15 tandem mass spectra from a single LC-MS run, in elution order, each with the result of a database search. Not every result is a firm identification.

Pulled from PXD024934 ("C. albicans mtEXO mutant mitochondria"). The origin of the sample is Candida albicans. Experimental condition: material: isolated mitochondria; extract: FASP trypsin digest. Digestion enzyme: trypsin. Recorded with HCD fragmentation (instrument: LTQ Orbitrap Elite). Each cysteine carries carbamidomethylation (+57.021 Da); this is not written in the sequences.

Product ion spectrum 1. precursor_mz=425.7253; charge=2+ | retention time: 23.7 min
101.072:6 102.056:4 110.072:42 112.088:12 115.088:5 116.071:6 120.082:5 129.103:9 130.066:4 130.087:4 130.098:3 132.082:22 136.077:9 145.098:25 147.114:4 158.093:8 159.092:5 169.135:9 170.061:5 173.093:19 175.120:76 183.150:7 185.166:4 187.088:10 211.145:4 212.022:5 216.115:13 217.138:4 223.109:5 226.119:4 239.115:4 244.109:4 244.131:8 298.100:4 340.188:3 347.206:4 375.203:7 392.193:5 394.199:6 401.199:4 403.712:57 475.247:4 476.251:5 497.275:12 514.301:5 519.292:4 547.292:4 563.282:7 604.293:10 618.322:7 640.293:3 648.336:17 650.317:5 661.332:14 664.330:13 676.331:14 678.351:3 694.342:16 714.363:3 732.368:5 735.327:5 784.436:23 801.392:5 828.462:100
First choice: not identified

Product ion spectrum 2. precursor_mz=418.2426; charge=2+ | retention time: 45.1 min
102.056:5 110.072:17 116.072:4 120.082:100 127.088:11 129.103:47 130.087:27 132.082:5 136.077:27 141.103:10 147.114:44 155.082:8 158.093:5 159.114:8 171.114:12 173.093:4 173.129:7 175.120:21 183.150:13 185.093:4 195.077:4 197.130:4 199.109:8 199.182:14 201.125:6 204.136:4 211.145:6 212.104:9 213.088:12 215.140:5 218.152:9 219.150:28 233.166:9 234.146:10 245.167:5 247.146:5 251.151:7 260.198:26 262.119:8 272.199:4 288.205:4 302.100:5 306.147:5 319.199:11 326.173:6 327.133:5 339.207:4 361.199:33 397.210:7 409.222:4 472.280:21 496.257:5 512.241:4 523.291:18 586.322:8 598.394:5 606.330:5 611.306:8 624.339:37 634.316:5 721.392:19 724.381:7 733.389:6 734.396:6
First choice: LPTGFTAK with an M+1 precursor
Estimated confidence: 0.99
Matched intensity: 52%
Assigned peaks: immonium F 120.082, y1-H2O 129.103, y1-NH3 130.087, y1 147.114, int TA-H2O 155.082, int PT-CO 171.114, int TA 173.093, a2 183.150, int PT 199.109, y2-NH3 201.125, b2 211.145, y2 218.152, int TGF 306.147, y3 319.199, y7++ 361.199, y5 523.291, y6-H2O 606.330, y6 624.339, y7 721.392

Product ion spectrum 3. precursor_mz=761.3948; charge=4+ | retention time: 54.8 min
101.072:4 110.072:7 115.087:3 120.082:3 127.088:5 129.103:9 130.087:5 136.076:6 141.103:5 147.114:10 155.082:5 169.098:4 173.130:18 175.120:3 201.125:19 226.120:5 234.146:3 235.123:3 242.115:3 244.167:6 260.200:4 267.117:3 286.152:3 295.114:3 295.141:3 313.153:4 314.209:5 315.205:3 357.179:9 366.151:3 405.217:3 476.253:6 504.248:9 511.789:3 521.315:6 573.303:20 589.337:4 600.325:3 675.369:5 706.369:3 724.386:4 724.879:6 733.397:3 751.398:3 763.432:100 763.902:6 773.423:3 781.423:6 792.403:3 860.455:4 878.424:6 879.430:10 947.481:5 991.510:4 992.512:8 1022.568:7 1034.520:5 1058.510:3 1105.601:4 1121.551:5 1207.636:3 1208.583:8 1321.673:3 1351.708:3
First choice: GPNQFGNQPPHHGIPSQPQPHIGPISSSK with an M+2 precursor
Estimated confidence: 0.75
Not ruled out: another sequence or form [0.25]
Assigned peaks: immonium Q 101.072, immonium H 110.072, immonium F 120.082, a2 127.088, y1-H2O 129.103, y1-NH3 130.087, y1 147.114, b2 155.082, y2 234.146, y10++ 511.789, y7 675.369, y21+++ 733.397, y10 1022.568, b20++ 1058.510

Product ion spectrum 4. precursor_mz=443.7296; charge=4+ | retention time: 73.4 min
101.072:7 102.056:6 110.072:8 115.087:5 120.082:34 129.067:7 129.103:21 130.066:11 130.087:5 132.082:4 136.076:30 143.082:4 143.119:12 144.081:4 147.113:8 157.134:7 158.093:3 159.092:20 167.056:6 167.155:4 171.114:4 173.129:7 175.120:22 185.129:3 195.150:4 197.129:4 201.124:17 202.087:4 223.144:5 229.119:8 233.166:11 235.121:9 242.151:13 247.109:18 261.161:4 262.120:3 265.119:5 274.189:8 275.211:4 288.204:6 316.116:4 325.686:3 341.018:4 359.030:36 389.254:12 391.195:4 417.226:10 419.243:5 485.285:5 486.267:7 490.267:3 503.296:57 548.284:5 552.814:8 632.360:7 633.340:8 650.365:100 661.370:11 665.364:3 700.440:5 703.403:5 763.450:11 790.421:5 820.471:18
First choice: EYPHLNQWAEDIKK with an M+1 precursor
Estimated confidence: 0.60
Not ruled out: another sequence or form [0.40]
Assigned peaks: immonium Q 101.072, a1 102.056, immonium H 110.072, y1-H2O 129.103, y1-NH3 130.087, immonium Y 136.076, y1 147.113, immonium W 159.092, a2 265.119, y2 275.211, y5 632.360, y6 703.403

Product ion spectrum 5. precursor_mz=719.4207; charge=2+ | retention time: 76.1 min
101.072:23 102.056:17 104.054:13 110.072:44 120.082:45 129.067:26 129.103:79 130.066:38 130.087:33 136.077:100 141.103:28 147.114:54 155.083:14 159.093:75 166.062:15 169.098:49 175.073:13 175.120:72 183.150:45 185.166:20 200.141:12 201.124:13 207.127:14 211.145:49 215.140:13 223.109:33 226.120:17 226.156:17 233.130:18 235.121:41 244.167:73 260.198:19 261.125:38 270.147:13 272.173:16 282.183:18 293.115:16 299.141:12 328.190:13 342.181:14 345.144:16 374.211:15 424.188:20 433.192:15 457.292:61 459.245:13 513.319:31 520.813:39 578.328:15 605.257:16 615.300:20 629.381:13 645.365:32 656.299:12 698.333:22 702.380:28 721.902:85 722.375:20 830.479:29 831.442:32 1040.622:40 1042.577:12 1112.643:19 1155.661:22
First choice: APILEQHQIFLK with an M+1 precursor
Estimated confidence: 0.99
Matched intensity: 25%
Assigned peaks: immonium Q 101.072, immonium E 102.056, immonium H 110.072, immonium F 120.082, y1-H2O 129.103, y1-NH3 130.087, a2 141.103, y1 147.114, b2 169.098, y2 260.198, b3 282.183, b8++ 459.245, y9++ 578.328, y8 1042.577, y9 1155.661

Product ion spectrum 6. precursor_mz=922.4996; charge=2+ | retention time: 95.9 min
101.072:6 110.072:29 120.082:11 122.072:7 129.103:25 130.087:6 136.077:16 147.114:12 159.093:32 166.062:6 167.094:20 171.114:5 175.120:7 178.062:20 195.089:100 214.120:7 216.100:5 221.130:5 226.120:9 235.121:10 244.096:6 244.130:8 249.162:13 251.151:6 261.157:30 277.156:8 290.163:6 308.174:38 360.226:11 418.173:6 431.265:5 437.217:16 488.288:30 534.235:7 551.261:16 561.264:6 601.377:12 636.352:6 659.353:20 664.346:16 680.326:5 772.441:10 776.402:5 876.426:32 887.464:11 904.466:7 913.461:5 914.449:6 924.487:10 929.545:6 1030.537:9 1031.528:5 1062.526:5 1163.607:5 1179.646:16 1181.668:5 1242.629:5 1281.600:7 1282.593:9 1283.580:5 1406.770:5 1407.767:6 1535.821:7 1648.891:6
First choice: GHLENISYNTLIGAVNK with an M+1 precursor
Estimated confidence: 0.99
Matched intensity: 62%
Assigned peaks: immonium H 110.072, y1-H2O 129.103, y1-NH3 130.087, immonium Y 136.077, y1 147.114, a2 167.094, int IG 171.114, b2 195.089, int VN 214.120, int NT 216.100, int EN 244.096, y2-NH3 244.130, int HL 251.151, y2 261.157, b3-H2O 290.163, b3 308.174, y3 360.226, y4 431.265, b4 437.217, y5 488.288, b5-NH3 534.235, b5 551.261, y6 601.377, a6 636.352, b6 664.346, b8 914.449, y9 929.545, y11 1179.646, b11 1242.629, y13 1406.770, y13 13C 1407.767, y14 1535.821, y15 1648.891

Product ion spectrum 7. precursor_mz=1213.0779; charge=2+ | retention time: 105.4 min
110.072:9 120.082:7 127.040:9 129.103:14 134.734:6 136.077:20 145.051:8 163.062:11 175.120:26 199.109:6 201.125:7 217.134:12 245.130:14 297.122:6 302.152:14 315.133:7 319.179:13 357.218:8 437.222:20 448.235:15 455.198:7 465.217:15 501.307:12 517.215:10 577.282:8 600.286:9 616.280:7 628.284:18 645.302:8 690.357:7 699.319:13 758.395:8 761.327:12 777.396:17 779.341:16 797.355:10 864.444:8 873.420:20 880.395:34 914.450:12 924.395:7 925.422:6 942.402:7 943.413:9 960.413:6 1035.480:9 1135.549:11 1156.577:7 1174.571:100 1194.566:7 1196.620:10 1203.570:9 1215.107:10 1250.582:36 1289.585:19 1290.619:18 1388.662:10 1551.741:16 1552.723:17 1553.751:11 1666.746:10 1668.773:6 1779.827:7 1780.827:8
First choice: KLDCQLDYVDPYHSIESWR with an M+1 precursor
Estimated confidence: 0.99
Matched intensity: 49%
Assigned peaks: immonium H 110.072, immonium Y 136.077, y1 175.120, int SI 201.125, b3 357.218, y3 448.235, y4 577.282, b5-NH3 628.284, b5 645.302, y5 690.357, b6 758.395, y6 777.396, b7 873.420, y7 914.450, b9 1135.549, y9-H2O 1156.577, y9 1174.571, precursor-H2O++ 1203.570, b10 1250.582, y10 1289.585, y11 1388.662, y12 1551.741, y13 1666.746, y14 1779.827, y14 13C 1780.827

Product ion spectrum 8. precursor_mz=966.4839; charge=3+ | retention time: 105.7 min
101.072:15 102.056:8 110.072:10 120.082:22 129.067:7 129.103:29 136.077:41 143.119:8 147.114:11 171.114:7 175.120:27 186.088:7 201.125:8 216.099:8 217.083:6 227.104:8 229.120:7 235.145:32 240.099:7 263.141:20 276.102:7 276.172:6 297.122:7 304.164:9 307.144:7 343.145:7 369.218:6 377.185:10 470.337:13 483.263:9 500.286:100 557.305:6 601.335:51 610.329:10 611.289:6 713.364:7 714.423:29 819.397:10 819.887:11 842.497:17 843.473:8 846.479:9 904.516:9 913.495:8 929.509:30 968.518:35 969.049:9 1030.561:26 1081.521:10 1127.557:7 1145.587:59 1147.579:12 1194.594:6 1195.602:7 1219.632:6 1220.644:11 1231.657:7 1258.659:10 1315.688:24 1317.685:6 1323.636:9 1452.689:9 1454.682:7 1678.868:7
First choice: VYNSFKPMNLEEQGIDTSQLTPVER with an M+2 precursor
Estimated confidence: 0.98
Matched intensity: 68%
Assigned peaks: immonium Q 101.072, immonium E 102.056, immonium F 120.082, immonium Y 136.077, int GI-CO 143.119, int GI 171.114, y1 175.120, int QG 186.088, int ID-CO 201.125, int SQ 216.099, int DT 217.083, int ID 229.120, a2 235.145, b2 263.141, int FK 276.172, y2 304.164, int PMN 343.145, b3 377.185, y4-NH3 483.263, y4 500.286, y5 601.335, b5 611.289, y6 714.423, b14++ 819.397, y8 929.509, y9 1030.561, b9 1081.521, y10 1145.587, b10 1194.594, b10 13C 1195.602, y11 1258.659, y12 1315.688, b11 1323.636, b12 1452.689

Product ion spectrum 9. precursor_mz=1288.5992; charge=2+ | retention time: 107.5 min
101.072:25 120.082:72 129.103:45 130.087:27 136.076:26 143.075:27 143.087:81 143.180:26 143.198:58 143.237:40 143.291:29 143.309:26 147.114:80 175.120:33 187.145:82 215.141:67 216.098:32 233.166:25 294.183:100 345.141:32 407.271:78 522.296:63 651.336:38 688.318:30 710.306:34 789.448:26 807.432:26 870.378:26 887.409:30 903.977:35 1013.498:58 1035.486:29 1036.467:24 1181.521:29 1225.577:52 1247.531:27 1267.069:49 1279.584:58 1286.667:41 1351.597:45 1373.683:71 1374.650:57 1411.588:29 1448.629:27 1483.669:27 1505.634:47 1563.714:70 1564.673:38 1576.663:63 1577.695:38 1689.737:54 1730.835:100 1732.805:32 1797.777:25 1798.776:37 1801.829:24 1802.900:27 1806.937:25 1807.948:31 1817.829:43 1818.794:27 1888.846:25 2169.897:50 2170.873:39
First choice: none found

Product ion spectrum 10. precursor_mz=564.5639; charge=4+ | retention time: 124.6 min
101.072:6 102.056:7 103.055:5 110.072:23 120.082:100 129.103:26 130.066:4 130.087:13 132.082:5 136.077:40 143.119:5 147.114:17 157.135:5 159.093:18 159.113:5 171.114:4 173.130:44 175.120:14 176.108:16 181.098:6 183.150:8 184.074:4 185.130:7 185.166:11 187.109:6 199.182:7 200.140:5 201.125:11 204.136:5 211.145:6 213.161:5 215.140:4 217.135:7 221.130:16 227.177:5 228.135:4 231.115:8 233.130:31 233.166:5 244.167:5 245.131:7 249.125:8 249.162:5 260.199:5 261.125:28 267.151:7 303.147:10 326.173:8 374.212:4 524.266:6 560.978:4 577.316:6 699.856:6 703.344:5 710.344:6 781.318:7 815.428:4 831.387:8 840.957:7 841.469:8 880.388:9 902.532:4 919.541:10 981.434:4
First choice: SLPYIPFINHLDNKDNLIK with an M+1 precursor
Estimated confidence: 0.60
Not ruled out: another sequence or form [0.40]
Assigned peaks: immonium H 110.072, immonium F 120.082, y1-H2O 129.103, y1-NH3 130.087, immonium Y 136.077, y1 147.114, a2 173.130, b2 201.125, y4++ 244.167, y2 260.199, int LPY 374.212, y14+++ 560.978, y14++ 840.957

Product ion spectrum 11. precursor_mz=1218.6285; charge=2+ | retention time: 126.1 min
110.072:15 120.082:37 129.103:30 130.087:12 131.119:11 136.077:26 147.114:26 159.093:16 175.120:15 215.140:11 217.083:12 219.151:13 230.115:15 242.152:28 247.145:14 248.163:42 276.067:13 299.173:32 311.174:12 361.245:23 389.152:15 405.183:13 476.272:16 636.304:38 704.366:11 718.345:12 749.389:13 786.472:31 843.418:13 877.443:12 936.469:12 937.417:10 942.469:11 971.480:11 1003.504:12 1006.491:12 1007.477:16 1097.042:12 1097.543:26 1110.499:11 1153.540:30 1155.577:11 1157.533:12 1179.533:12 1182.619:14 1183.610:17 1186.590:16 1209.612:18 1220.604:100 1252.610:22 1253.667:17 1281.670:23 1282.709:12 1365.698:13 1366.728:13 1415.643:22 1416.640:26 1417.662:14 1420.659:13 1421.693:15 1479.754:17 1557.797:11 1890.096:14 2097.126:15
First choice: LQGLADNDKNIVFEQICDITK with an M+2 precursor
Estimated confidence: 0.99
Matched intensity: 45%
Assigned peaks: immonium F 120.082, y1-H2O 129.103, y1-NH3 130.087, y1 147.114, b2 242.152, y2 248.163, b3 299.173, y3 361.245, int ICD 389.152, y4 476.272, y5 636.304, y6 749.389, b15++ 843.418, y7 877.443, b17-NH3++ 971.480, y8 1006.491, y19++ 1097.042, y19++ 13C 1097.543, y9 1153.540, b11 1182.619, y10 1252.610, b12 1281.670, y11 1365.698, y12 1479.754, b14 1557.797

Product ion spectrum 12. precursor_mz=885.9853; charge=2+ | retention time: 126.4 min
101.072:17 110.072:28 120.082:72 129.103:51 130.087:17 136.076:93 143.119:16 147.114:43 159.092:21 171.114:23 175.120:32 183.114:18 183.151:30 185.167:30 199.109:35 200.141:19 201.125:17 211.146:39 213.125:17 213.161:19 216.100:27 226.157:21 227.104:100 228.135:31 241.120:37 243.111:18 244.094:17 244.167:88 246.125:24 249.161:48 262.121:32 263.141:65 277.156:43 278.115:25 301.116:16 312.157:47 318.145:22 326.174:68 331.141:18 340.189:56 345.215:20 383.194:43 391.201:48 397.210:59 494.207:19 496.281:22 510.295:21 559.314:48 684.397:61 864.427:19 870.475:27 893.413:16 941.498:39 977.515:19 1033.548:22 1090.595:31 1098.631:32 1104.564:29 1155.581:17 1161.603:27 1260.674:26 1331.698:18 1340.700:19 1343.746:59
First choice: IPEVAVQYWPELTPK with an M+1 precursor
Estimated confidence: 0.99
Matched intensity: 41%
Assigned peaks: immonium Q 101.072, y1-H2O 129.103, y1-NH3 130.087, immonium Y 136.076, y1 147.114, immonium W 159.092, a2 183.151, b2 211.146, y2-H2O 226.157, y2 244.167, int PEV 326.174, b3 340.189, y3 345.215, int VQY 391.201, int PEVA 397.210, int PEVAV 496.281, b5 510.295, y6 684.397, y7 870.475, y8 1033.548, y9 1161.603, y10 1260.674, y11 1331.698

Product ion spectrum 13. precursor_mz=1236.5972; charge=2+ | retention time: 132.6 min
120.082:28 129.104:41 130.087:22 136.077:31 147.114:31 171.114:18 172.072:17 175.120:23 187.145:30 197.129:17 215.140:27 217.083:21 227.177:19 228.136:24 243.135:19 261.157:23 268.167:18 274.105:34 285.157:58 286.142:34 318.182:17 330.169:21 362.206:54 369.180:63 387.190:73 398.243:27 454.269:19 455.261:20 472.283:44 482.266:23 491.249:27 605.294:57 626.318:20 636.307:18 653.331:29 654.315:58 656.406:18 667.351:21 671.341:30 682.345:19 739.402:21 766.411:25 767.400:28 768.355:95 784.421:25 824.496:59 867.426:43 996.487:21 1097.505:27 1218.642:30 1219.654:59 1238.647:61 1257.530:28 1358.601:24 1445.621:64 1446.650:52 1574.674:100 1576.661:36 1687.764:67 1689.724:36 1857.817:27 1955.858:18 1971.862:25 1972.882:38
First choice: IGDTINGLIESTCTEVYNETNK with an M+1 precursor
Estimated confidence: 0.99
Matched intensity: 65%
Assigned peaks: y1-H2O 129.104, y1-NH3 130.087, immonium Y 136.077, y1 147.114, b2 171.114, int NG 172.072, int TI-CO 187.145, int TI-H2O 197.129, int TI 215.140, int DT 217.083, int LI 227.177, int IN 228.136, int IE 243.135, y2 261.157, int GDT 274.105, int ING 285.157, b3 286.142, int DTI 330.169, y3 362.206, b4-H2O 369.180, b4 387.190, int INGL 398.243, b5-H2O 482.266, y4 491.249, y5 605.294, b7-H2O 653.331, b7-NH3 654.315, b7 671.341, b8-H2O 766.411, b8-NH3 767.400, y6 768.355, b8 784.421, y7 867.426, y9 1097.505, y11 1358.601, y12 1445.621, y13 1574.674, y14 1687.764

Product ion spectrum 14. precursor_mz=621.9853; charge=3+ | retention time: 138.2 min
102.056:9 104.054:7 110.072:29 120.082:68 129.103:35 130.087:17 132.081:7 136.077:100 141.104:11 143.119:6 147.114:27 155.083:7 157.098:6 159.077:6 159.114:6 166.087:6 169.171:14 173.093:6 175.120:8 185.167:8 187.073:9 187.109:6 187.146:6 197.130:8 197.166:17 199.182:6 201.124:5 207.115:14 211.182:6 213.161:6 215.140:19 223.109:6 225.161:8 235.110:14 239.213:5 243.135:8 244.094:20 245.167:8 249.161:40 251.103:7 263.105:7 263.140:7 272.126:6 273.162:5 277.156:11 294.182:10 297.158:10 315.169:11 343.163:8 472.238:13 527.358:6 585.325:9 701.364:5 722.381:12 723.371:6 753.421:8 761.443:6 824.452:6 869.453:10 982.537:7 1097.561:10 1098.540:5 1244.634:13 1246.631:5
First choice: IYADGVFDLFHLGHMK with an M+1 precursor
Estimated confidence: 0.99
Matched intensity: 62%
Assigned peaks: immonium M 104.054, immonium H 110.072, immonium F 120.082, y1-H2O 129.103, y1-NH3 130.087, immonium Y 136.077, y1 147.114, int GV 157.098, int AD-CO 159.077, int AD 187.073, int YA-CO 207.115, int YA 235.110, int ADG 244.094, a2 249.161, int FD 263.105, int DGV 272.126, b2 277.156, int ADGV 343.163, y4 472.238, y5 585.325, y6 722.381, y7 869.453, y8 982.537, y9 1097.561, y10 1244.634

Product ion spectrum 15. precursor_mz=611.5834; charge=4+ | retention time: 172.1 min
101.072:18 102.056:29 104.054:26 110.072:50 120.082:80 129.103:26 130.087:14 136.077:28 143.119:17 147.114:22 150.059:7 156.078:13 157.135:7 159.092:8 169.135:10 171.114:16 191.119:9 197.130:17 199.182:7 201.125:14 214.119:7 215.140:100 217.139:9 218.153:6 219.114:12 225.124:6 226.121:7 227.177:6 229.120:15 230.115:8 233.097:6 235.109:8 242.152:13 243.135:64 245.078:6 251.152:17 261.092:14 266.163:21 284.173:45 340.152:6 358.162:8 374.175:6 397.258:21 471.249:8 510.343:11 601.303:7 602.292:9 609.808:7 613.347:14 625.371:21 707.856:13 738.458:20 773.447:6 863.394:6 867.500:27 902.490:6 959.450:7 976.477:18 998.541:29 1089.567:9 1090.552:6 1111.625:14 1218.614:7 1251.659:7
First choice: LELDENKFTQILMELDILHK with an M+1 precursor
Estimated confidence: 0.99
Matched intensity: 74%
Assigned peaks: immonium Q 101.072, immonium E 102.056, immonium M 104.054, immonium H 110.072, immonium F 120.082, y1-H2O 129.103, y1-NH3 130.087, y1 147.114, int IL-CO 199.182, int LD-CO 201.125, a2 215.140, b2-H2O 225.124, int IL 227.177, int LD 229.120, int TQ 230.115, int ME-CO 233.097, int QI 242.152, b2 243.135, int DE 245.078, int LH 251.152, int ME 261.092, y2-H2O 266.163, y2 284.173, int ELD-H2O 340.152, int ELD 358.162, int LME 374.175, y3 397.258, b4 471.249, y4 510.343, b10++ 609.808, y5 625.371, y6 738.458, y7 867.500, y8 998.541, b9 1090.552, y9 1111.625, b10 1218.614